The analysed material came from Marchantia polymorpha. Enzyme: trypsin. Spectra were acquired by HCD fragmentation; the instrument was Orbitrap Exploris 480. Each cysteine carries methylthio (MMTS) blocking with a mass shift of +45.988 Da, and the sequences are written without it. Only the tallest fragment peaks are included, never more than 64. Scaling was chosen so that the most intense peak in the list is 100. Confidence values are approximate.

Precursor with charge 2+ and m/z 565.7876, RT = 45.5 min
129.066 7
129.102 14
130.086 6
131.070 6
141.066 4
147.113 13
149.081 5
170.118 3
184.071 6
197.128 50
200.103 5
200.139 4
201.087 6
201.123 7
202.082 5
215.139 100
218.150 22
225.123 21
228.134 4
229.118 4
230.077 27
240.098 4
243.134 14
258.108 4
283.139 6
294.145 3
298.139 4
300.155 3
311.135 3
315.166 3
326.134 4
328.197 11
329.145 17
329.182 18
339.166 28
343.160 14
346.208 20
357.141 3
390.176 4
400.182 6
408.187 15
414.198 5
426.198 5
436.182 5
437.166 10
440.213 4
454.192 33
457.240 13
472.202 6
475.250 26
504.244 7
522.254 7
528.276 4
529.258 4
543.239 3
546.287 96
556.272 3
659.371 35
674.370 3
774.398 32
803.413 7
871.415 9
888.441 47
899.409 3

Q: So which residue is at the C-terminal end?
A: That is lysine (K).

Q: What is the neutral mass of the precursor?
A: 1129.561 Da, found by subtracting 1.00728 from the m/z and multiplying the difference by 2.

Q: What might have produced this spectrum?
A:
  ELNDIAEQAK (prob. 0.99)

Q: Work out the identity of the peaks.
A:
| m/z | ion |
|---|---|
| 129.102 | y(1)-18 |
| 130.086 | y(1)-17 |
| 147.113 | y(1) |
| 200.103 | internal-QA |
| 200.139 | y(2)-18 |
| 201.087 | internal-AE |
| 201.123 | y(2)-17 |
| 202.082 | internal-ND-28 |
| 215.139 | a(2) |
| 218.150 | y(2) |
| 225.123 | b(2)-18 |
| 228.134 | internal-LN |
| 229.118 | internal-DI |
| 230.077 | internal-ND |
| 240.098 | internal-EQ-18 |
| 243.134 | b(2) |
| 258.108 | internal-EQ |
| 300.155 | internal-DIA |
| 311.135 | internal-AEQ-18 |
| 328.197 | y(3)-18 |
| 329.145 | internal-AEQ |
| 329.182 | a(3) |
| 339.166 | b(3)-18 |
| 343.160 | internal-LND |
| 346.208 | y(3) |
| 400.182 | internal-AEQA |
| 414.198 | internal-NDIA |
| 454.192 | b(4)-18 |
| 457.240 | y(4)-18 |
| 472.202 | b(4) |
| 475.250 | y(4) |
| 528.276 | y(5)-18 |
| 529.258 | y(5)-17 |
| 546.287 | y(5) |
| 659.371 | y(6) |
| 774.398 | y(7) |
| 871.415 | y(8)-17 |
| 888.441 | y(8) |

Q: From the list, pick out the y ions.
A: y1, y2, y3, y4, y5, y6, y7 and y8.

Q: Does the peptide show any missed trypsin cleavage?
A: The peptide contains none.

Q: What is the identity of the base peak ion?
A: Ion: a(2). m/z: 215.139. Corresponds to the first 2 residues (EL), charge 1+, minus CO.

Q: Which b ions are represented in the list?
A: b2 and b4.